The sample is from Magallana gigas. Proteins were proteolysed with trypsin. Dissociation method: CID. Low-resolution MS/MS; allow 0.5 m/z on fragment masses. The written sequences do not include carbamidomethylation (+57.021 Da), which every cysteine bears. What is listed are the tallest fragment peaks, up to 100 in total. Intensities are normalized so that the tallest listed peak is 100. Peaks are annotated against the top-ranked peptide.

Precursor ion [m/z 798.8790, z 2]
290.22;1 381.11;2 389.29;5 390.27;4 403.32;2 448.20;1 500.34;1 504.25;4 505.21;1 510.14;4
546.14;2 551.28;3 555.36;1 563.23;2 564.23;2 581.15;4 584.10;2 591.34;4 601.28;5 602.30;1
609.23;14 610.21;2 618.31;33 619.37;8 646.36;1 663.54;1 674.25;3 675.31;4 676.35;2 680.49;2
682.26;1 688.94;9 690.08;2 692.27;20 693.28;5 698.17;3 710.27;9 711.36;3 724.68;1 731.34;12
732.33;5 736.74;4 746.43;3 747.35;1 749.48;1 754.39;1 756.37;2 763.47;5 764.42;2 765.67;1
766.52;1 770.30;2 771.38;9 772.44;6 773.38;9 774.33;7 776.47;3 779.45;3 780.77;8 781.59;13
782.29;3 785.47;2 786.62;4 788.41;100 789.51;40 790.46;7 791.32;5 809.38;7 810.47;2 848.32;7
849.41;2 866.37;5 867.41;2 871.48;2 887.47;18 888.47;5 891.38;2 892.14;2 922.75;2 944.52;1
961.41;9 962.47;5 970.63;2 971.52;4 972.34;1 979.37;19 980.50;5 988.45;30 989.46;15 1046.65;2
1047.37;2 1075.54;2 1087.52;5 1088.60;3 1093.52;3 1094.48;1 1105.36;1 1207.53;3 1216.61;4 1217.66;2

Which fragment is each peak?
504.25	y4
618.31	y5
731.34	y6
788.41	y7
887.47	y8
988.45	y9
1087.52	y10
1216.61	y11
688.94	y12++
510.14	b4
609.23	b5
710.27	b6
809.38	b7
866.37	b8
979.37	b9
1093.52	b10
1207.53	b11
601.28	y5-NH3
771.38	y7-NH3
971.52	y9-NH3
591.34	b5-H2O
692.27	b6-H2O
848.32	b8-H2O
961.41	b9-H2O
581.15	a5
505.21	y4 iso1
602.30	y5-NH3 iso1
610.21	b5 iso1
619.37	y5 iso1
711.36	b6 iso1
732.33	y6 iso1
772.44	y7-NH3 iso1
789.51	y7 iso1
810.47	b7 iso1
849.41	b8-H2O iso1
867.41	b8 iso1
888.47	y8 iso1
962.47	b9-H2O iso1
972.34	y9-NH3 iso1
980.50	b9 iso1
989.46	y9 iso1
1088.60	y10 iso1
1094.48	b10 iso1
1217.66	y11 iso1

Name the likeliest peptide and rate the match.
#1 GYCEVTVGINNSQR 99%

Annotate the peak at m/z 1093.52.
The peak at m/z 1093.52 comes from b10, that is, the first 10 residues (GYCEVTVGIN), charge 1+.

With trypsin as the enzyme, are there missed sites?
No missed cleavages.

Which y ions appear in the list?
y4, y5, y6, y7, y8, y9, y10, y11 and y12.